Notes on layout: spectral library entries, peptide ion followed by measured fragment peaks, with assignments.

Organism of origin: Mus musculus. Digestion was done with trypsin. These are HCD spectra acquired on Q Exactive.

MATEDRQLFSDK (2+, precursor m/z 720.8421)
(104.0535 0.08) imm M; (129.1026 0.46) y_1-18; (130.0866 0.46) y_1-17; (134.9939 0.28); (147.1129 0.70) y_1; (159.0921 0.24)
(175.0903 0.11) a_2; (179.0378 0.31); (203.0853 0.27) b_2; (211.0096 1.00); (214.0831 0.23); (232.0935 0.22)
(262.1387 0.50) y_2; (294.1832 0.21); (303.1306 0.09); (349.1712 0.48) y_3; (459.2309 0.10); (471.2227 0.11)
(496.2391 0.39) y_4; (506.7006 0.13); (560.2798 0.08) y_9-18(2+); (611.7662 0.41); (619.8046 0.21) y_10(2+); (621.3245 0.42)
(622.3359 0.09); (655.3259 0.41) y_11(2+); (711.8420 0.33) prec-18(2+); (832.3673 0.10) b_7; (845.3839 0.24); (850.4295 0.24)
(945.4555 0.19) b_8; (951.4756 0.60); (1014.4827 0.13); (1050.5422 0.34); (1092.5106 0.39) b_9; (1119.5590 0.10) y_9-18
(1137.5771 0.37); (1179.5431 0.29) b_10; (1238.5909 0.10) y_10; (1294.5713 0.43) b_11
Assignment confidence: very strong, 99%

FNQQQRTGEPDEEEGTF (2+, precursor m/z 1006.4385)
(166.0866 0.08) y_1; (249.1236 0.06) y_2-18; (257.1253 0.03) QQ internal; (262.1187 0.03) b_2; (267.1347 0.10) y_2; (306.1450 0.09) y_3-18
(342.1306 0.09) EPD internal; (371.1703 0.03) NQQ internal; (390.1785 0.06) b_3; (399.1538 0.07) GEPD internal; (417.1760 0.06); (435.1881 0.03) y_4-18
(471.1733 0.16) EPDE internal; (518.2339 0.06) b_4; (600.2140 0.17) PDEEE internal; (657.2394 0.07) PDEEEG internal; (740.2733 0.09); (758.2838 0.08)
(780.3438 0.07) b_13(2+); (802.4030 0.13) b_6; (844.8627 0.07) b_14(2+); (873.3739 0.03) b_15(2+); (903.4487 0.10) b_7; (905.3475 0.11) y_8-18
(906.3678 0.07); (914.8890 0.04) b_16-18(2+); (915.3865 0.06) b_16-17(2+); (923.3646 0.30) y_8; (960.4637 0.08) b_8; (988.9308 0.06)
(1061.5121 0.06) a_9; (1072.4937 0.11) b_9-17; (1089.5094 1.00) b_9; (1301.5930 0.13) b_11; (1366.5784 0.07) y_12; (1430.6375 0.13) b_12
(1494.6329 0.07) y_13; (1559.6742 0.18) b_13; (1688.7261 0.09) b_14; (1745.7487 0.03) b_15
Assignment confidence: very strong, 99%

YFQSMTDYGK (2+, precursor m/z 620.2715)
(86.0972 0.11); (101.0717 0.25) imm Q; (110.0718 0.07); (120.0814 0.33) imm F; (129.1027 0.21) y_1-18; (130.0869 0.06) y_1-17
(136.0761 0.49) imm Y; (147.1132 0.11) y_1; (165.1030 0.05); (204.1352 0.08) y_2; (226.0829 0.19); (228.1347 0.10)
(243.1095 0.07); (244.0930 0.04); (244.1665 0.04); (262.1417 0.07); (276.1343 0.05) FQ internal; (283.1447 0.47) a_2
(311.1386 0.06) b_2; (319.7030 0.09); (337.1155 0.07); (354.1409 0.26); (367.1987 0.14) y_3; (372.1531 0.13)
(393.1811 0.11); (405.1761 0.07); (422.2038 0.04); (456.2013 0.08) y_8-18(2+); (482.2292 0.06) y_4; (541.3456 0.05)
(583.2748 0.08) y_5; (638.3994 1.00); (714.3178 0.05) y_6; (753.4266 0.20); (801.3461 0.24) y_7; (866.5124 0.06)
(911.4136 0.07); (912.3753 0.14) y_8-17; (929.4041 0.12) y_8; (1076.4697 0.05) y_9
Assignment confidence: very strong, 99%